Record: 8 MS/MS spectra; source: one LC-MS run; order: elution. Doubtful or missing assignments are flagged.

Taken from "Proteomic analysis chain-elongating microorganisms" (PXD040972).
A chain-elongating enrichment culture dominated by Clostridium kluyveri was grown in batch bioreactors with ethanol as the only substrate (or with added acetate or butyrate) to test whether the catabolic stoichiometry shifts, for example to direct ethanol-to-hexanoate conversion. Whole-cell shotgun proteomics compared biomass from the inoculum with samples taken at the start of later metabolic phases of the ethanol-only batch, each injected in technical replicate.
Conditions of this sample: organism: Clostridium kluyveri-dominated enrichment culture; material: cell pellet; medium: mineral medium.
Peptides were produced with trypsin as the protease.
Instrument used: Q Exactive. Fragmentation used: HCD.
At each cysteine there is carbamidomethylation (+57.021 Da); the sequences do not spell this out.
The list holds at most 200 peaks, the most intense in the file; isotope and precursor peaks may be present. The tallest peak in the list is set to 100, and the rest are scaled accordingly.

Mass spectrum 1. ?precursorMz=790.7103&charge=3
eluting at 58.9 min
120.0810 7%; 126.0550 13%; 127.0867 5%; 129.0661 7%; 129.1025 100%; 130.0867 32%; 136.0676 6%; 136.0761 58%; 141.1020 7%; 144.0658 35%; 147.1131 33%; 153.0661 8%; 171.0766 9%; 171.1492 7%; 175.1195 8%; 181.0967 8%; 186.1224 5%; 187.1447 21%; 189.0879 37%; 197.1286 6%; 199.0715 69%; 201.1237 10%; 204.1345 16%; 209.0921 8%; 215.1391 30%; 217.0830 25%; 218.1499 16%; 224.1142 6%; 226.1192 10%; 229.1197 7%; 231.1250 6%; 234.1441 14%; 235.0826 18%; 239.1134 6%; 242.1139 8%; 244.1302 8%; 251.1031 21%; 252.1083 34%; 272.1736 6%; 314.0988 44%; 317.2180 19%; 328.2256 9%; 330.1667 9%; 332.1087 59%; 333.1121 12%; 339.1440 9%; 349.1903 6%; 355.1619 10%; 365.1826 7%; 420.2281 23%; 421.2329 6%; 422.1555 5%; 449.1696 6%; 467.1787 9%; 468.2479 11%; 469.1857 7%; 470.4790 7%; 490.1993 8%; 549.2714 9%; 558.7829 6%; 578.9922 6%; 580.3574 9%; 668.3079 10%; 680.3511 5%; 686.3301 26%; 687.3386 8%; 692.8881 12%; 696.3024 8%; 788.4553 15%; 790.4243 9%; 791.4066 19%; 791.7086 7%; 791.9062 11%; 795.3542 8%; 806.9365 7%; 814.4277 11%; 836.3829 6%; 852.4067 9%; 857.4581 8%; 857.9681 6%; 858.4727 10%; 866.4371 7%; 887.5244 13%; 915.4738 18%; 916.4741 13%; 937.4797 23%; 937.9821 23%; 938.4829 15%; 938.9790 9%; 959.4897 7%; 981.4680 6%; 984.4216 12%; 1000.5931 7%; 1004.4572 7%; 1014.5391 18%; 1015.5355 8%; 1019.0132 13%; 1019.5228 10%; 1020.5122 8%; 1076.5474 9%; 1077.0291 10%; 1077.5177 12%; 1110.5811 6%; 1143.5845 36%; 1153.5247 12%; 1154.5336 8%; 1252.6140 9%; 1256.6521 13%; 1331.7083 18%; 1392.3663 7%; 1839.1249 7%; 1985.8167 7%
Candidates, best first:
1. DTN[Deamidated]YCTLDKIEVTKHEAMAK isolated at M+2 (confidence 0.90)
PTMs: deamidation on N3 | Elemental formula: C100H162N26O36S2 | Calculated monoisotopic mass: 2367.1086 Da | Intensity explained: 56%
Peak assignments:
- 129.1025: y1-H2O
- 199.0715: b2-H2O
- 332.1087: b3
- 136.0761: imm. Y
- 314.0988: b3-H2O
- 189.0879: a2
- 1143.5845: y10
- 147.1131: y1
- 130.0867: y1-NH3
- 215.1391: internal TL
- 686.3301: y6
- 217.0830: b2
- 937.4797: y16 2+
- 937.9821: y16 2+ isotope
- 420.2281: y4
- 187.1447: internal TL-CO
- 915.4738: y8
- 1014.5391: y9
- 218.1499: y2
- 938.4829: y16 2+ 2nd isotope
- 916.4741: y8 isotope
- 1019.0132: y17 2+
- 692.8881: y12 2+
- 333.1121: b3 isotope
- 814.4277: y7
- 201.1237: y2-NH3
- 1019.5228: y17 2+ isotope
- 549.2714: y5
- 938.9790: y16 2+ 3rd isotope
- 330.1667: internal TLD
- 1015.5355: y9 isotope
- 687.3386: y6 isotope
- 244.1302: internal DK
- 857.4581: y15 2+
- 490.1993: internal CTLD
- 469.1857: internal HEAM
- 806.9365: y14 2+
- 229.1197: internal LD
- 421.2329: y4 isotope
- 349.1903: y3
- 197.1286: internal TL-H2O

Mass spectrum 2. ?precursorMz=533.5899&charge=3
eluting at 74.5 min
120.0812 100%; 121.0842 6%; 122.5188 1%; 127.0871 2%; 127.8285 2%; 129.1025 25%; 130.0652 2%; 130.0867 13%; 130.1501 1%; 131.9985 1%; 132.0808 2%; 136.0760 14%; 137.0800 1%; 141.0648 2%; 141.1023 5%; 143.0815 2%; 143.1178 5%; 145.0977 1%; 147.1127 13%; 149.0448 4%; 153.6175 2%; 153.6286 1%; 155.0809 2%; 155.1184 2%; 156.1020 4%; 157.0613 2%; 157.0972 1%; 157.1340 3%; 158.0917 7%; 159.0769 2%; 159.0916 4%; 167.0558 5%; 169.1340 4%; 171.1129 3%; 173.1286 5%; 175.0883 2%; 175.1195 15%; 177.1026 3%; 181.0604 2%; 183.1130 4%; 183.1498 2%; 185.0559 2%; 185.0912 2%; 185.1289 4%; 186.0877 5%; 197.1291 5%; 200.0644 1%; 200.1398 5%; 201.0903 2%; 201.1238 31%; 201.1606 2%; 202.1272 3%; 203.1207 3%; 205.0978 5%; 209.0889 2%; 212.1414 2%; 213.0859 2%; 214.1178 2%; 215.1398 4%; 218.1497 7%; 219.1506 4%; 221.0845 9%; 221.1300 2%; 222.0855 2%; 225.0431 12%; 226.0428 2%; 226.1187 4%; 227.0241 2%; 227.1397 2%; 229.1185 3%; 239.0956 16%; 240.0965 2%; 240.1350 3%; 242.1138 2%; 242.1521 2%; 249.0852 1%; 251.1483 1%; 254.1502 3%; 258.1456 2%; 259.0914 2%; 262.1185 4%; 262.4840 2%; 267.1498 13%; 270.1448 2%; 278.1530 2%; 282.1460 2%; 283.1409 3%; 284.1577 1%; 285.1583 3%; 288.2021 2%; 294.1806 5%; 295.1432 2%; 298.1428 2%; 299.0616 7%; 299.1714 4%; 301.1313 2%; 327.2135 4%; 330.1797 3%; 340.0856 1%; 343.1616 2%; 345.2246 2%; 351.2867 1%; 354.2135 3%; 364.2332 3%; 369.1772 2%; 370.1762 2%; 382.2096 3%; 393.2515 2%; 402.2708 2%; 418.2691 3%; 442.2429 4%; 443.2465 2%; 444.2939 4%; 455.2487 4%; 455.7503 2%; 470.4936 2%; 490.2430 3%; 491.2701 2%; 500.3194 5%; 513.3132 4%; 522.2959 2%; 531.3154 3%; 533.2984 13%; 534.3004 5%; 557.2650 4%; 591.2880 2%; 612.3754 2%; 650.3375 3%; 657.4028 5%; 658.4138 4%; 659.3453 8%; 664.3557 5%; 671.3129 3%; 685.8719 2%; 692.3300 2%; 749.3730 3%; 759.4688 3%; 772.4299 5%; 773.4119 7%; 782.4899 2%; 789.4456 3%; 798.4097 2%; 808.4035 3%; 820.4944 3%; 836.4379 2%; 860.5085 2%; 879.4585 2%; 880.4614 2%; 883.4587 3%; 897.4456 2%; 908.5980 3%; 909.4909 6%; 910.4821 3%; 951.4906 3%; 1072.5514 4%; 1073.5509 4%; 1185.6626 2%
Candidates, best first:
1. RVAN[Deamidated]DNEFEEVFK isolated at M+1 (confidence 0.45)
2. another sequence or form (confidence 0.55)
Peak assignments:
- 120.0812: imm. F
- 129.1025: y1-H2O
- 147.1127: y1
- 130.0867: y1-NH3
- 121.0842: imm. F isotope
- 294.1806: y2
- 197.1291: y3 2+
- 557.2650: b5
- 442.2429: b4
- 327.2135: b3
- 671.3129: b6
- 522.2959: y4
- 798.4097: y6
- 443.2465: b4 isotope
- 393.2515: y3

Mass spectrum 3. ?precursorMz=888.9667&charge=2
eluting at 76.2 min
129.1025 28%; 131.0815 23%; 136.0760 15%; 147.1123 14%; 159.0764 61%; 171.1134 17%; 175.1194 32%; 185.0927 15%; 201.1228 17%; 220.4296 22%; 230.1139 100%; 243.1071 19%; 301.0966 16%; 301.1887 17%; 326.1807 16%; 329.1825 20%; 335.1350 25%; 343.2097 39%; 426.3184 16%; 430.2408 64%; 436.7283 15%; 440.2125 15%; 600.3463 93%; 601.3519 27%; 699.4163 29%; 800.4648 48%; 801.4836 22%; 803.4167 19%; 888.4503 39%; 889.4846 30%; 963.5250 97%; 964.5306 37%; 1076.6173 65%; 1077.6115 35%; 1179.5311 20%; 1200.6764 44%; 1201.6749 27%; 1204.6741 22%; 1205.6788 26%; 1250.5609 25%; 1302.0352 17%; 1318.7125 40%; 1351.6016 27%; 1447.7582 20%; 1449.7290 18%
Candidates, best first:
1. SAAVENQLYTVGISPAR isolated at M+1 (confidence 0.99)
PTMs: none | Elemental formula: C77H126N22O26 | Calculated monoisotopic mass: 1774.9214 Da | Intensity explained: 70%
Peak assignments:
- 230.1139: b3
- 963.5250: y9
- 600.3463: y6
- 1076.6173: y10
- 430.2408: y4
- 159.0764: b2
- 800.4648: y8
- 1318.7125: y12
- 343.2097: y3
- 964.5306: y9 isotope
- 1077.6115: y10 isotope
- 175.1194: y1
- 699.4163: y7
- 601.3519: y6 isotope
- 1205.6788: y11 isotope
- 131.0815: a2
- 1204.6741: y11
- 1447.7582: y13
- 329.1825: b4
- 243.1071: internal NQ
- 201.1228: internal TV
- 171.1134: internal AV
- 301.1887: a4
- 326.1807: y3-NH3
- 136.0760: imm. Y
- 185.0927: internal SP
- 440.2125: b5-H2O

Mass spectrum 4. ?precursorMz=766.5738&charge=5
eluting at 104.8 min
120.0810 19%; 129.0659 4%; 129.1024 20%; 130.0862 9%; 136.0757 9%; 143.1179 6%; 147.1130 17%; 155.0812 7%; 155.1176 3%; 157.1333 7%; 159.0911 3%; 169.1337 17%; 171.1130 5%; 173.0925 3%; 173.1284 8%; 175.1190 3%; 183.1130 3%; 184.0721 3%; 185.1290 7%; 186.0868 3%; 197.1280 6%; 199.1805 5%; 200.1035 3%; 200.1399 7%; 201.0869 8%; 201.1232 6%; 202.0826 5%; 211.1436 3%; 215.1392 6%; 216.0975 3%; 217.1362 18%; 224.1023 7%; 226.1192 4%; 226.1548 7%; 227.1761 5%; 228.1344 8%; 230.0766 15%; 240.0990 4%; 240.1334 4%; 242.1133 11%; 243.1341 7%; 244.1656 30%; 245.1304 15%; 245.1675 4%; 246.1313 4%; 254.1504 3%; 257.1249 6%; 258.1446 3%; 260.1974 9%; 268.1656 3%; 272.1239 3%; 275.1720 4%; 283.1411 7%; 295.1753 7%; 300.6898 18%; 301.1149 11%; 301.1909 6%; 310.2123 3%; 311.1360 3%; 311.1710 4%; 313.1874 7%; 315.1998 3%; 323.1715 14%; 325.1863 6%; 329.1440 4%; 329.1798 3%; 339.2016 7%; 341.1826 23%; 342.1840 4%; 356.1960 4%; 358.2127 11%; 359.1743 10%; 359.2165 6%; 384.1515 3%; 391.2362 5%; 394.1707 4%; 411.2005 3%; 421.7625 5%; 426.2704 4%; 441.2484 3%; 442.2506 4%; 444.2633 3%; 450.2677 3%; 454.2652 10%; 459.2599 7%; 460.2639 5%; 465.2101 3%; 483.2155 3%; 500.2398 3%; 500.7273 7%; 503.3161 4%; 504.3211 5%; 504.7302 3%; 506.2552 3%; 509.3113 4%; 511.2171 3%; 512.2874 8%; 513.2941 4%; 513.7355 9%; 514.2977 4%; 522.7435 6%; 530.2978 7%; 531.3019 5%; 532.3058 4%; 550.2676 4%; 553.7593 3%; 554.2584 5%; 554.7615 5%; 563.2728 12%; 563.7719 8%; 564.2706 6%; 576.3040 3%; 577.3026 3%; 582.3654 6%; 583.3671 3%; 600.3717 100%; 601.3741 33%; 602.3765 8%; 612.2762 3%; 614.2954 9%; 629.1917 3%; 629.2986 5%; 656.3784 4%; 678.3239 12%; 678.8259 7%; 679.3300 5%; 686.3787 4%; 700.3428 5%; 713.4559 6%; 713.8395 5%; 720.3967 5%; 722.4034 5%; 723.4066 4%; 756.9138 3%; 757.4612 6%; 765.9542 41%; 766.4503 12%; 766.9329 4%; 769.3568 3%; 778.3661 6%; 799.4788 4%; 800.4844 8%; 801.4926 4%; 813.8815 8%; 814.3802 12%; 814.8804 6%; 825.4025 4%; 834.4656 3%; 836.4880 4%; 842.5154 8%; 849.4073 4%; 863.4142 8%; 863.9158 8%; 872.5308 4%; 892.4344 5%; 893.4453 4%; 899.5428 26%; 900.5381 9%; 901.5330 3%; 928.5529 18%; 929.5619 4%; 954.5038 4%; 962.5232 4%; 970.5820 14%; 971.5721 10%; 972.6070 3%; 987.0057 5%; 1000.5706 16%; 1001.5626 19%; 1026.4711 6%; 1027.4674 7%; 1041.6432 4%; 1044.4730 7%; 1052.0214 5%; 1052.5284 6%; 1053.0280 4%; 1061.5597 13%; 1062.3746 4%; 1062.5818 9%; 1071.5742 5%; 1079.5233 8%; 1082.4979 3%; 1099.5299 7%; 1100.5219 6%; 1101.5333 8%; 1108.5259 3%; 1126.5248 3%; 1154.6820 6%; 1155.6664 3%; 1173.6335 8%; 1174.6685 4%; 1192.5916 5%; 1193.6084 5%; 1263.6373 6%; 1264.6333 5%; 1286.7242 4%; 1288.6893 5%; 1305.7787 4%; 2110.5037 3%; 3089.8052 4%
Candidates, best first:
1. DKHAFEGGSAVQQAEAVMADEDNEKEIGASIPGSVIK isolated at M+1 (confidence 0.90)
PTMs: none | Elemental formula: C162H259N45O60S | Calculated monoisotopic mass: 3826.8320 Da | Intensity explained: 37%
Peak assignments:
- 600.3717: y6
- 601.3741: y6 isotope
- 341.1826: internal PGSV
- 129.1024: y1-H2O
- 120.0810: imm. F
- 928.5529: y10
- 300.6898: y6 2+
- 147.1130: y1
- 814.3802: b16 2+ isotope
- 678.3239: b13 2+
- 242.1133: internal PGS
- 454.2652: internal PGSVI
- 614.2954: b12 2+
- 260.1974: y2
- 130.0862: y1-NH3
- 800.4844: y8
- 863.9158: b17 2+ isotope
- 813.8815: b16 2+
- 602.3765: y6 2nd isotope
- 863.4142: b17 2+
- 1099.5299: b11
- 678.8259: b13 2+ isotope
- 224.1023: internal PGS-H2O
- 500.7273: b10 2+
- 814.8804: b16 2+ 2nd isotope
- 582.3654: y6-H2O
- 301.1909: y6 2+ isotope
- 215.1392: y4-NH3 2+
- 1052.5284: y20 2+ isotope
- 778.3661: b15 2+
- 713.4559: y7
- 1192.5916: y23-H2O 2+
- 1052.0214: y20 2+
- 679.3300: b13 2+ 2nd isotope
- 504.3211: y5 isotope
- 713.8395: b14 2+
- 202.0826: internal GGS
- 929.5619: y10 isotope
- 1053.0280: y20 2+ 2nd isotope
- 342.1840: internal PGSV isotope
- 503.3161: y5
- 226.1192: b2-H2O
- 801.4926: y8 isotope
- 550.2676: b11 2+
- 356.1960: internal VQQ
- 329.1440: internal QAE
- 240.1334: internal SAV-H2O
- 1041.6432: y11
- 268.1656: internal IPG
- 583.3671: y6-H2O isotope
- 1082.4979: b11-NH3
- 216.0975: internal GSA
- 465.2101: b9 2+
- 272.1239: internal AEA
- 311.1360: internal QAE-H2O
- 769.3568: b15-H2O 2+
- 258.1446: internal SAV
- 329.1798: internal IGAS
- 184.0721: internal GGS-H2O

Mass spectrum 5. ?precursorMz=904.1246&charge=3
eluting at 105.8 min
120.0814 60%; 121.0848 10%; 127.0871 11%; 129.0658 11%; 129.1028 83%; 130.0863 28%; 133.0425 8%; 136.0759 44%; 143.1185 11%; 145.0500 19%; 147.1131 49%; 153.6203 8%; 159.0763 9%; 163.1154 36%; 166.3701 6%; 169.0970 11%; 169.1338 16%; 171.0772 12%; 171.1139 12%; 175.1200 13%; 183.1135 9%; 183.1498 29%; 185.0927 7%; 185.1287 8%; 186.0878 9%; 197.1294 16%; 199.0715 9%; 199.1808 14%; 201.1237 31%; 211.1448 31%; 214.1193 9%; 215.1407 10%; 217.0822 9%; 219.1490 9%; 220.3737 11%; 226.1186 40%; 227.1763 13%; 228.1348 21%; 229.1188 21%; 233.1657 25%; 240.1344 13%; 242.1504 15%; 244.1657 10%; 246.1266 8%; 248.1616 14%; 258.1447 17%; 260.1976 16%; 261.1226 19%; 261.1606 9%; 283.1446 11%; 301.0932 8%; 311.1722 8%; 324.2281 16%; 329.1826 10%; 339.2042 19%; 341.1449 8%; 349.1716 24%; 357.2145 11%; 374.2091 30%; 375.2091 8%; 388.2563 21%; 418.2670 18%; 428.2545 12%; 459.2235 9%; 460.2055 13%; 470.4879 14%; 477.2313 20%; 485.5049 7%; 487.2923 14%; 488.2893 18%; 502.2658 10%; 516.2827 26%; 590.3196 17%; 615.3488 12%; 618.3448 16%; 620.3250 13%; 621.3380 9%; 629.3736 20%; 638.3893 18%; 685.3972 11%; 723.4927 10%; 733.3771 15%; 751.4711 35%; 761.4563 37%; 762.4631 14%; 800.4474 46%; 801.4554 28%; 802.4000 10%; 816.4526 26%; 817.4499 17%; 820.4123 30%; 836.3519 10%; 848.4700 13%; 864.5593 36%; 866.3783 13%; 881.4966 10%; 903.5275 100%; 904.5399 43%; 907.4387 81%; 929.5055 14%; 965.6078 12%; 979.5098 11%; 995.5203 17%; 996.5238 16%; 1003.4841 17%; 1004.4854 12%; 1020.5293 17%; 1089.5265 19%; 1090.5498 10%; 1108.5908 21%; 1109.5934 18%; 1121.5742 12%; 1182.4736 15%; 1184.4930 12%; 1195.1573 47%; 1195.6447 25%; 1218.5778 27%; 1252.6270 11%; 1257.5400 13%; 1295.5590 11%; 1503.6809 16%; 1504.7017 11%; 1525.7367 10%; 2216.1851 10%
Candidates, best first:
1. LNTKVEYFIVN[Deamidated]GLECEPLLQSDK (confidence 0.90)
PTMs: deamidation on N11 | Elemental formula: C121H192N28O40S | Calculated monoisotopic mass: 2709.3571 Da | Intensity explained: 29%
Peak assignments:
- 129.1028: y1-H2O
- 120.0814: imm. F
- 147.1131: y1
- 800.4474: y7
- 136.0759: imm. Y
- 130.0863: y1-NH3
- 801.4554: y7 isotope
- 1218.5778: y10
- 349.1716: y3
- 228.1348: b2
- 1108.5908: b9
- 477.2313: y4
- 1089.5265: y9
- 339.2042: internal KVE-H2O
- 1109.5934: b9 isotope
- 590.3196: y5
- 995.5203: b8
- 1503.6809: y13
- 324.2281: internal PLL
- 996.5238: b8 isotope
- 929.5055: y8
- 460.2055: y4-NH3
- 685.3972: b6
- 357.2145: internal KVE
- 329.1826: b3
- 121.0848: imm. F isotope
- 459.2235: y4-H2O
- 311.1722: b3-H2O
- 133.0425: imm. C(cam)

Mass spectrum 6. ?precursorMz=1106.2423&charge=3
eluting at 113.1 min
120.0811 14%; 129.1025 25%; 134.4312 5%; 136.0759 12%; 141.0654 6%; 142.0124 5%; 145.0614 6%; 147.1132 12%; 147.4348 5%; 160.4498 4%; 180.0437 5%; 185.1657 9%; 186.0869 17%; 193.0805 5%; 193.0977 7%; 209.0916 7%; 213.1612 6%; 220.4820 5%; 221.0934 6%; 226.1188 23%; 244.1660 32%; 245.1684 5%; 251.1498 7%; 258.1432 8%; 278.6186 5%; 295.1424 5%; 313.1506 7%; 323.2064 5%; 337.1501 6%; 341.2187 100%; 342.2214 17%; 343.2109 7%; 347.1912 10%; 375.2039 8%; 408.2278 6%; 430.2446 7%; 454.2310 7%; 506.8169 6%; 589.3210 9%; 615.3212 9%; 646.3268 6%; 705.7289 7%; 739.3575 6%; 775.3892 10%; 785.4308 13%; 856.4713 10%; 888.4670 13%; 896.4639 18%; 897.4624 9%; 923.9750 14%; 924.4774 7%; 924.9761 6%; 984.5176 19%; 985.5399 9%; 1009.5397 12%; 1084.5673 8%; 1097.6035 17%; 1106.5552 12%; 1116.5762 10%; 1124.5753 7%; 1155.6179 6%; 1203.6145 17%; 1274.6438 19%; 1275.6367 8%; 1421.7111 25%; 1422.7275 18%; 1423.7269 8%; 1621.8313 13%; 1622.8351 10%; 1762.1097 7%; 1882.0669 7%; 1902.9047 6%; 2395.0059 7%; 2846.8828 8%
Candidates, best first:
1. VLGDNFIHISDM[Oxidation]DYIVESSRPILELTPPK isolated at M+2 (confidence 0.90)
PTMs: oxidation on M12 | Elemental formula: C149H236N36O47S | Calculated monoisotopic mass: 3313.6904 Da | Intensity explained: 35%
Peak assignments:
- 341.2187: y3
- 244.1660: y2
- 129.1025: y1-H2O
- 896.4639: b8
- 342.2214: y3 isotope
- 120.0811: imm. F
- 136.0759: imm. Y
- 147.1132: y1
- 1009.5397: b9
- 185.1657: a2
- 897.4624: b8 isotope
- 375.2039: internal NFI
- 646.3268: b6
- 213.1612: b2
- 323.2064: y3-H2O
- 245.1684: y2 isotope

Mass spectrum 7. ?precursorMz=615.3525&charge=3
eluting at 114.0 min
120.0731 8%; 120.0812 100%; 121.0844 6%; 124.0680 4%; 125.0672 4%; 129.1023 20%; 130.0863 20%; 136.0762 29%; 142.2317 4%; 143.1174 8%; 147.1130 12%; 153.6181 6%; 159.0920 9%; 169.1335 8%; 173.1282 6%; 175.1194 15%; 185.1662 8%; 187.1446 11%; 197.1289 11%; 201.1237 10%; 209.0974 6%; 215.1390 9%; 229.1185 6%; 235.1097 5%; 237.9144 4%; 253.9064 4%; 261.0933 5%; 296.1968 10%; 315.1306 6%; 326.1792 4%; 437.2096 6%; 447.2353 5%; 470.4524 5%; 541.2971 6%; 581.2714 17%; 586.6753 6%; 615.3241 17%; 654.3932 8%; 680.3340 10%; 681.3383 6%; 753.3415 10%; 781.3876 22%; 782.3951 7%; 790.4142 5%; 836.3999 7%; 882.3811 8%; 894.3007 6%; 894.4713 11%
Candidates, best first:
1. QEGLIIPVVITVYQDR isolated at M+1 (confidence 0.99)
PTMs: none | Elemental formula: C84H139N21O25 | Calculated monoisotopic mass: 1842.0251 Da | Intensity explained: 28%
Peak assignments:
- 136.0762: imm. Y
- 781.3876: y6
- 581.2714: y4
- 175.1194: y1
- 894.4713: y7
- 296.1968: internal PVV
- 680.3340: y5
- 654.3932: b6
- 782.3951: y6 isotope
- 541.2971: b5
- 681.3383: y5 isotope
- 315.1306: b3

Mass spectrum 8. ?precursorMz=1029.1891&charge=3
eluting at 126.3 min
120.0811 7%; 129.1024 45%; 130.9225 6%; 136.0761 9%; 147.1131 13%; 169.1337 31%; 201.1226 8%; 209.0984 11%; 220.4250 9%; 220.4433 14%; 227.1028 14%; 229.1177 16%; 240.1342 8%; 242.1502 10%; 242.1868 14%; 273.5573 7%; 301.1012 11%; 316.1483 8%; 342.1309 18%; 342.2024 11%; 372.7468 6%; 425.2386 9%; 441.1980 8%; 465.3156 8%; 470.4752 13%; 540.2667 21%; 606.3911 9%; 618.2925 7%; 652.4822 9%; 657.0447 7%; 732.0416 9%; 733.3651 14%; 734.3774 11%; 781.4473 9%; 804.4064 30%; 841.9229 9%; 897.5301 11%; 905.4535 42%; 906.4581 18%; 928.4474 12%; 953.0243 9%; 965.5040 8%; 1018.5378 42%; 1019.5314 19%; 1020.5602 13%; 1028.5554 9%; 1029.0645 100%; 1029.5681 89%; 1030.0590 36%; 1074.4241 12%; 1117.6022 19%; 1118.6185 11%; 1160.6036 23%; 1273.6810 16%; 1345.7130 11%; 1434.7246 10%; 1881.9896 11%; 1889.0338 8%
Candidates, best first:
1. IKPEVVDPEDVEM[Oxidation]LEDLVLTACNQALK isolated at M+1 (confidence 0.90)
PTMs: oxidation on M13 | Elemental formula: C133H222N32O47S2 | Calculated monoisotopic mass: 3083.5407 Da | Intensity explained: 32%
Peak assignments:
- 129.1024: y1-H2O
- 1018.5378: y9
- 905.4535: y8
- 804.4064: y7
- 540.2667: internal PEVVD
- 1117.6022: y10
- 906.4581: y8 isotope
- 342.1309: internal DPE
- 242.1868: b2
- 733.3651: y6
- 147.1131: y1
- 1345.7130: y12
- 425.2386: internal PEVV
- 781.4473: b7
- 441.1980: internal VDPE